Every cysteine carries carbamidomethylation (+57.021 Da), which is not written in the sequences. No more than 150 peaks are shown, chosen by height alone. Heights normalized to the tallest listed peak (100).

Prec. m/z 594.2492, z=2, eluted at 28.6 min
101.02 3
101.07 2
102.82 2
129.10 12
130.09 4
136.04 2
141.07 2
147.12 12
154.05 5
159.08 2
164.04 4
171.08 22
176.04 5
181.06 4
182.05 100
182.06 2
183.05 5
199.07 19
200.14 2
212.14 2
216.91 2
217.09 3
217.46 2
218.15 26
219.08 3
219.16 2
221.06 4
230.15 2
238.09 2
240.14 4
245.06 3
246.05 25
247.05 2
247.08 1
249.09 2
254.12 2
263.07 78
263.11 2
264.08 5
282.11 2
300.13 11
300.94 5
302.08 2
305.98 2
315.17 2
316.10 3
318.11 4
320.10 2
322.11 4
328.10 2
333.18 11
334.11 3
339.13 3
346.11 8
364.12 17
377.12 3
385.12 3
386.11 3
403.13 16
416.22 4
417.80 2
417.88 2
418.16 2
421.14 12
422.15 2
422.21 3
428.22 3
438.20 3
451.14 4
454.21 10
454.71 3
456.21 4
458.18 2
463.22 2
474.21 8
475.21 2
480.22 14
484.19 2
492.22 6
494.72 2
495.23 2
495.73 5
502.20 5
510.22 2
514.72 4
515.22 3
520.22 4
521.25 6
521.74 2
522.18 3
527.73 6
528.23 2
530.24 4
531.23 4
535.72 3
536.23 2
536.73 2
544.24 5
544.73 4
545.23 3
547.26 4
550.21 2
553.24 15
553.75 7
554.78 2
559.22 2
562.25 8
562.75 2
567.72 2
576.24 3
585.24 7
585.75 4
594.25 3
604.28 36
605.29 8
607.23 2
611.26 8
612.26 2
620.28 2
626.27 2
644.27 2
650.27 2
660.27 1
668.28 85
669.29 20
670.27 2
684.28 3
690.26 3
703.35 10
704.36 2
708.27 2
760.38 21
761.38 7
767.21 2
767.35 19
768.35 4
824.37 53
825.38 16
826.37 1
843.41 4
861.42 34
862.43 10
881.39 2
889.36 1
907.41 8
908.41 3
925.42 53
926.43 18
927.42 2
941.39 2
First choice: DM[Oxidation]TGVGMM[Oxidation]DAK (prob. 0.99)
Mods: oxidation on M2 and oxidation on M8
Theoretical neutral mass: 1186.4668 Da
Error: +14.3 ppm
Intensity explained: 65%
Observed mass: 1186.484 Da
Order not shown by the fragments: none
Ion assignments:
147.12	y1
218.15	y2
333.18	y3
480.22	y4
611.26	y5
668.28	y6
767.35	y7
824.37	y8
925.42	y9
463.22	y9++
536.73	y10++
263.07	b2
364.12	b3
421.14	b4
520.22	b5
708.27	b7
129.10	y1-H2O
130.09	y1-NH3
200.14	y2-H2O
315.17	y3-H2O
416.22	y4-CH4SO
547.26	y5-CH4SO
604.28	y6-CH4SO
650.27	y6-H2O
703.35	y7-CH4SO
760.38	y8-CH4SO
861.42	y9-CH4SO
907.41	y9-H2O
454.21	y9-H2O++
527.73	y10-H2O++
199.07	b2-CH4SO
245.06	b2-H2O
300.13	b3-CH4SO
346.11	b3-H2O
403.13	b4-H2O
502.20	b5-H2O
559.22	b6-H2O
690.26	b7-H2O
492.22	a5
562.25	precursor-CH4SO++
585.24	precursor-H2O++
594.25	precursor++
141.07	TG-H2O internal
159.08	TG internal
249.09	M[Oxidation]T internal
334.11	M[Oxidation]DA internal
451.14	GMM[Oxidation]D internal
219.16	y2 13C
264.08	b2 13C
422.15	b4 13C
454.71	y9-H2O++ 13C
528.23	y10-H2O++ 13C
562.75	precursor-CH4SO++ 13C
605.29	y6-CH4SO 13C
612.26	y5 13C
669.29	y6 13C
704.36	y7-CH4SO 13C
761.38	y8-CH4SO 13C
825.38	y8 13C
862.43	y9-CH4SO 13C
908.41	y9-H2O 13C
926.43	y9 13C

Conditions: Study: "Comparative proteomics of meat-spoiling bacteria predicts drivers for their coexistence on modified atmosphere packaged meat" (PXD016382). Recorded for this sample: material: bacterial cells; medium: meat simulation medium; time: exponential growth phase. Digestion enzyme: trypsin. Fragment spectra were generated by HCD and measured on Q Exactive HF-X.